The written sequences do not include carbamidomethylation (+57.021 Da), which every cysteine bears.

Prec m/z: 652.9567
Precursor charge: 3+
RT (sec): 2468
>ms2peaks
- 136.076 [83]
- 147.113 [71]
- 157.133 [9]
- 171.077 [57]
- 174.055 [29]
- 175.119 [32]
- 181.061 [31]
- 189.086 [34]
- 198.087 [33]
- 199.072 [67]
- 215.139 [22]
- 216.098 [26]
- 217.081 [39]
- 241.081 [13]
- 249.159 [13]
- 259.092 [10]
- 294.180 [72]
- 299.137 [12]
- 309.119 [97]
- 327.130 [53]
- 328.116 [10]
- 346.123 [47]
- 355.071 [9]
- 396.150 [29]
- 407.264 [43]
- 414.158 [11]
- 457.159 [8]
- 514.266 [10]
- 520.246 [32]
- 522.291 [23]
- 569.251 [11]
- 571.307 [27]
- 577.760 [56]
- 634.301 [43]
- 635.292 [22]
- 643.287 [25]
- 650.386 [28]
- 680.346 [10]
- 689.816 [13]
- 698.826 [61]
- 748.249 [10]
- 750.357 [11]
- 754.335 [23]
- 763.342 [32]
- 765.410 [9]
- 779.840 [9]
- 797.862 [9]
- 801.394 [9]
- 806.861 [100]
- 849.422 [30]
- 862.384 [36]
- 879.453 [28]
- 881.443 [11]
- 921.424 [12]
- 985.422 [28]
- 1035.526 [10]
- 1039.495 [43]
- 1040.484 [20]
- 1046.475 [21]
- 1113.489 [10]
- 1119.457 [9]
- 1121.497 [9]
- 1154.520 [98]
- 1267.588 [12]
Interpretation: ESQSEEIDCNDKDLFK, 99%
Formula: C80H125N21O34S; Calculated mass: 1955.8419 Da; Matched intensity: 62%; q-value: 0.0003; Source protein: Kininogen-1 (KNG1, P01042); Protein positions: 20-35; Stretches of unproven order: E1-S2
Annotation: 147.11 is y1 | 189.09 is a2 | 198.09 is internal SQ-18 | 199.07 is b2-18 | 216.10 is internal SQ | 217.08 is b2 | 241.08 is internal EE-18 | 259.09 is internal EE | 294.18 is y2 | 327.13 is b3-18 | 328.12 is b3-17 | 346.12 is internal SEE | 407.26 is y3 | 414.16 is b4-18 | 520.25 is y8^2 | 522.29 is y4 | 569.25 is y9-17^2 | 577.76 is y9^2 | 634.30 is y10^2 | 650.39 is y5 | 689.82 is y11-18^2 | 698.83 is y11^2 | 754.34 is y12-18^2 | 763.34 is y12^2 | 765.41 is y6 | 797.86 is y13-18^2 | 806.86 is y13^2 | 862.38 is y14-17^2 | 879.45 is y7 | 1039.50 is y8 | 1154.52 is y9 | 1267.59 is y10

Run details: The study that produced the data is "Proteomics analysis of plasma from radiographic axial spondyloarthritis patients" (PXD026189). Taxon: Homo sapiens. Plasma depleted of six abundant proteins (Hu6 affinity cartridge), short SDS-PAGE migration, single band excised, trypsin digestion, label-free LC-MS/MS on Q Exactive HF. Recorded for this sample: material: depleted plasma; treatment: adalimumab; clinical group: axial spondyloarthritis, responder. The proteins underwent trypsin digestion. Acquisition was done on Q Exactive HF.